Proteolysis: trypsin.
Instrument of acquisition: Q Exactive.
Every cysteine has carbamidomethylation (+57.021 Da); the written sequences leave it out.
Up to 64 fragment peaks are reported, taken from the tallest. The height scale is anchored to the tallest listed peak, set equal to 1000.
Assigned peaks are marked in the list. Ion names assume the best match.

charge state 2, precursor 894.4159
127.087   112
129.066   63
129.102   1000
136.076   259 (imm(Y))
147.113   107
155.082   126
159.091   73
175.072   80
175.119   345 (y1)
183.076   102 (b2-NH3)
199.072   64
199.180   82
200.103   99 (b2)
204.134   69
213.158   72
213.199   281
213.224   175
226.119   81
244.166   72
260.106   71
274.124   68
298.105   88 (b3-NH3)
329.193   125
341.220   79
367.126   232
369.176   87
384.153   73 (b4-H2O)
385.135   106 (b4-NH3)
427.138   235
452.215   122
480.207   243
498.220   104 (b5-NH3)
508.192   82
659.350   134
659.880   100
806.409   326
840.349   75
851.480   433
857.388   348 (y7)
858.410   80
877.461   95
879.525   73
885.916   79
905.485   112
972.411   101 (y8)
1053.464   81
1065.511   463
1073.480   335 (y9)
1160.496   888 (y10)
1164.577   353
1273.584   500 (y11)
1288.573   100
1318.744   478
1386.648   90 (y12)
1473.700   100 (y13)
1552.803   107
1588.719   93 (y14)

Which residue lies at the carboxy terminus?
Residue: arginine (R).

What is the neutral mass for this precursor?
Neutral mass = 2 × (m/z − 1.00728) = 1786.817 Da.

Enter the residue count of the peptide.
Residue count: 16.

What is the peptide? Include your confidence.
QADSLLSTDSGFNNYR (99%)

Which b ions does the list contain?
b2.

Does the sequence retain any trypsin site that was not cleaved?
No site was missed.

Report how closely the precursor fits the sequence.
Since the calculated m/z is 894.4134, the error works out to +2.8 ppm.

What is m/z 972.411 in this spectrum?
Assignment for m/z 972.411: y8, i.e. the last 8 residues (DSGFNNYR), charge 1+.